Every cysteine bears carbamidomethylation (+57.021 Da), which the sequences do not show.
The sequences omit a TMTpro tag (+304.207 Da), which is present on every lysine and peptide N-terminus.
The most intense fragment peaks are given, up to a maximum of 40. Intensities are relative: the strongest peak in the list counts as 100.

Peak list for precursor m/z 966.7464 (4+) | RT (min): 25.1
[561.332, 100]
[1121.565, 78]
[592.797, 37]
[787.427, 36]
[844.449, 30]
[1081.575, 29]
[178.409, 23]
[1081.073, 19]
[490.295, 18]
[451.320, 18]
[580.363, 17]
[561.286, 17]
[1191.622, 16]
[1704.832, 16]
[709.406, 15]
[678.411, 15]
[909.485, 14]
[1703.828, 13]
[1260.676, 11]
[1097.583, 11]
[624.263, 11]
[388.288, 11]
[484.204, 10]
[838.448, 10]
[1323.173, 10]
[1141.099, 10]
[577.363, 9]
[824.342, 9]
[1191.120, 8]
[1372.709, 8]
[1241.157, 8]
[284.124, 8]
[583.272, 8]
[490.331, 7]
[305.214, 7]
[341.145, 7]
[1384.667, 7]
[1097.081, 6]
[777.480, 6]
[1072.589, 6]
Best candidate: GGAAPEGPNEAEVTSGKPEQEVPDAEEEK [99%]
Modifications: only the fixed ones
Elemental formula: C146[13C]21H266N36[15N]6O61
Intensity explained: 80%
Measured neutral mass: 3862.956 Da
Fragment matches: 561.332 [b4] | 1121.565 [y7] | 787.427 [b6] | 844.449 [b7] | 1081.575 [b17++ iso1] | 1081.073 [b17++] | 490.295 [b3] | 451.320 [y1] | 580.363 [y2] | 561.286 [y7++] | 1191.622 [y16++ iso1] | 1704.832 [y12 iso1] | 709.406 [y3] | 678.411 [int(TSGK)] | 909.485 [y5] | 1703.828 [y12] | 1097.583 [y14++ iso1] | 624.263 [int(PEGPNE)] | 484.204 [int(PEQE)] | 838.448 [y4] | 577.363 [int(SGK)] | 1191.120 [y16++] | 284.124 [int(PEG)] | 583.272 [int(PEQEV)] | 490.331 [int(GK)] | 305.214 [tag ion] | 341.145 [int(PNE)] | 1384.667 [b12] | 1097.081 [y14++]

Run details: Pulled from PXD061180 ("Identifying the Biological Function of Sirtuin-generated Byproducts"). The origin of the sample is Homo sapiens. Sample details: strain: HCT116; material: cell lysate; extract: soluble fraction after 48-58 °C heat gradient; multiplexed treatments: water control, O-acetyl-ADP-ribose, ADP-ribose, nicotinamide, NAD, AMP (1 mM each). The peptides result from digestion with trypsin. Peptides were fragmented with HCD and the spectra were recorded on Orbitrap Fusion Lumos.